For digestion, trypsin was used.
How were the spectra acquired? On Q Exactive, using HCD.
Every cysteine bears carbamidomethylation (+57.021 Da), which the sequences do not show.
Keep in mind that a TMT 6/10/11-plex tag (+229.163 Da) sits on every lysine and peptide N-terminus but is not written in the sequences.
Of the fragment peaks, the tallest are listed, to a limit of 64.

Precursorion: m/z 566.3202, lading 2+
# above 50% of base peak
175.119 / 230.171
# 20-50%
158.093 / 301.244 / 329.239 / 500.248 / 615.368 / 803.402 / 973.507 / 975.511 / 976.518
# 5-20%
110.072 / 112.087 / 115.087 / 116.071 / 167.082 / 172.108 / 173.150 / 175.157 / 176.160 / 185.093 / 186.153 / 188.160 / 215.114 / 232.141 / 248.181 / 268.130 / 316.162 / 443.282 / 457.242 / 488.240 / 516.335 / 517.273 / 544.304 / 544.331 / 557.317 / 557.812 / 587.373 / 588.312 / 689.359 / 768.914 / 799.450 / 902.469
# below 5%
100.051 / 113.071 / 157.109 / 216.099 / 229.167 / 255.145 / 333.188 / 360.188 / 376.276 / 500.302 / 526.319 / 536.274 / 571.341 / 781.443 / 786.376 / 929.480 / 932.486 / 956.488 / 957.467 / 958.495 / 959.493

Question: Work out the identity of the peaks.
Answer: y(1) +R 175.12, y(2) +G 232.14, y(3) +T 333.19, y(5) +PS 517.27, y(6) +A 588.31, y(7) +T 689.36, y(8) +N 803.40, b(1) +V 329.24, b(2) +N 443.28, b(3) +T 544.33, b(4) +A 615.37, b(6) +PS 799.45, y(1)-H2O 157.11, y(1)-NH3 158.09, y(2)-NH3 215.11, y(3)-NH3 316.16, y(5)-NH3 500.25, y(8)-NH3 786.38, b(3)-H2O 526.32, b(6)-H2O 781.44, a(1) 301.24, a(3) 516.34, a(4) 587.37, precursor-H2O 2+ 557.32, precursor-NH3 2+ 557.81, internal PS-H2O 167.08, internal PS 185.09, internal NT 216.10, immonium R-NH3 112.09, intact tag 230.17

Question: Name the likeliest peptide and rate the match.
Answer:
1. VNTAPSTGR [99%]

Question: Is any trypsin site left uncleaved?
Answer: Count: 0.

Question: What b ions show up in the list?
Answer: b1, b2, b3, b4 and b6.

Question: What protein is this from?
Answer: Mucin-17 (prr36a, A0A669CK20), residues 263 to 271.

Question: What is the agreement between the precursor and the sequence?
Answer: The error is +1.0 ppm, given a calculated m/z of 566.3196.